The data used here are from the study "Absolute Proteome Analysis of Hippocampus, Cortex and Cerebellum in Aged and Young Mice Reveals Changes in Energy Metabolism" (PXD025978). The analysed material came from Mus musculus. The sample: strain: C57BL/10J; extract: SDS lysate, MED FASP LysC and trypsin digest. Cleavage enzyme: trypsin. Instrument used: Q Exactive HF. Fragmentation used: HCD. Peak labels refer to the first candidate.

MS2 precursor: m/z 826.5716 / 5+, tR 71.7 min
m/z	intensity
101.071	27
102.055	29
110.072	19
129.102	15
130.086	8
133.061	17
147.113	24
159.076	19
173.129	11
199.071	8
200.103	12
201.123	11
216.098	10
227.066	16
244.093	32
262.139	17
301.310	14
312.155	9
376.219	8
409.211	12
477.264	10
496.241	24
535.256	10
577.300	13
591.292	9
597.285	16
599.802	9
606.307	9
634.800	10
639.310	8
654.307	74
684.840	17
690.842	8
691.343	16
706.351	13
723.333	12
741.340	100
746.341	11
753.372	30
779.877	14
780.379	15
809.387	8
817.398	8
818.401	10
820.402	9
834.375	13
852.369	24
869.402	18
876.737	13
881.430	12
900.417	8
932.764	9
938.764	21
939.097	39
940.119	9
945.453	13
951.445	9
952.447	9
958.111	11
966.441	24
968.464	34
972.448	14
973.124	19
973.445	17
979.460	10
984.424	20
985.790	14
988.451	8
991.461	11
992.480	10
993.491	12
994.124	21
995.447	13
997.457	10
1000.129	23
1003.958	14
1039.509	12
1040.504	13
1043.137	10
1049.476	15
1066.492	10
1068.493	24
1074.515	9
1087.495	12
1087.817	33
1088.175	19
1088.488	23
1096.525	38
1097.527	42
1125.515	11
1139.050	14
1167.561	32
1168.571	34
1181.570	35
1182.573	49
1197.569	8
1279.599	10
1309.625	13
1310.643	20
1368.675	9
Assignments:
  147.113 y1 +K
  262.139 y2 +D
  409.211 y3 +F
  496.241 y4 +S
  597.285 y5 +T
  654.307 y6 +G
  741.340 y7 +S
  869.402 y8 +Q
  984.424 y9 +D
  159.076 b2 +TG
  706.351 b13^2
  779.877 b14^2 +M[Oxidation]
  1003.958 b17^2 +WFD
  1181.570 b20^2 +NQI
  876.737 b22^3 +HE
  900.417 b23^3 +A
  938.764 b24^3 +D
  972.448 b25^3 +T
  1087.495 b28^3 +TED
  129.102 y1-H2O
  130.086 y1-NH3
  723.333 y7-H2O
  852.369 y8-NH3
  995.447 b17-NH3^2
  101.071 imm(Q)
  102.055 imm(E)
  110.072 imm(H)
  780.379 b14^2+i
  939.097 b24^3+i
ID: TGTLTQNRMTVAHM[Oxidation]WFDNQIHEADTTEDQSGTSFDK
Posterior probability: 0.80
Alternative assignments: TGTLTQNRM[Oxidation]TVAHMWFDNQIHEADTTEDQSGTSFDK (confidence 0.15)
Too few site-determining ions to place the modification firmly.
Neutral mass: 4127.822 Da